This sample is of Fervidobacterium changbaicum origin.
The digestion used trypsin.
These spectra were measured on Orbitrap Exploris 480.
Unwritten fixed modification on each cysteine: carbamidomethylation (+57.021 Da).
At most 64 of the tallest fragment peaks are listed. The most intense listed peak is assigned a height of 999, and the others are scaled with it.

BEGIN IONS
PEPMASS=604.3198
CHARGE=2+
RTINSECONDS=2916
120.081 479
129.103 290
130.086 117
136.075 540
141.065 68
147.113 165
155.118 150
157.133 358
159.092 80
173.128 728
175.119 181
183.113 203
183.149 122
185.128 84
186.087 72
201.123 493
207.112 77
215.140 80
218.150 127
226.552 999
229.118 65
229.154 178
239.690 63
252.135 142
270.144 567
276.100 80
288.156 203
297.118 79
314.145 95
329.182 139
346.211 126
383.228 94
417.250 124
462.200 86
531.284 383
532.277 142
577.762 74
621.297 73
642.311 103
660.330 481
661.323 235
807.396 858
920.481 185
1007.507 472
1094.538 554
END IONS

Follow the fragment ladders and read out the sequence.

Precursor m/z = 604.3198, charge = 2+, neutral mass = 1206.625 Da.

Here is the y series, read from the C-terminus and starting from water plus a proton (19.018):
y1 147.113: +128.095 = K
y2 218.150: +71.037 = A
y3 346.211: +128.061 = Q
y4 417.250: +71.039 = A
y5 531.284: +114.034 = N
y6 660.330: +129.046 = E
y7 807.396: +147.066 = F
y8 920.481: +113.085 = L/I
y9 1007.507: +87.026 = S
y10 1094.538: +87.031 = S
Mass difference, last y ion to MH+: 113.09 = L/I

The b ions, taken from the N-terminus, build up from a proton (1.007):
b2 201.123: +200.116 = tentatively L/I + S, or T + V, order unknown
b3 288.156: +87.033 = S

The matched peptide reads ISSLFENAQAK and has a calculated mass of 1206.624 Da. The masses do not tell L from I, so that choice is not read from the ladders.

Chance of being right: 0.99
Labelled peaks: y1 +K at 147.113; y2 +A at 218.150; y3 +Q at 346.211; y4 +A at 417.250; y5 +N at 531.284; y6 +E at 660.330; y7 +F at 807.396; y8 +L at 920.481; y9 +S at 1007.507; y10 +S at 1094.538; b2 +IS at 201.123; b3 +S at 288.156; y1-H2O at 129.103; y1-NH3 at 130.086; y3-NH3 at 329.182; y6-H2O at 642.311; b2-H2O at 183.113; b3-H2O at 270.144; b4-H2O at 383.228; a2 at 173.128; internal NA at 186.087; internal NAQ at 314.145; internal FENA at 462.200; Imm-F at 120.081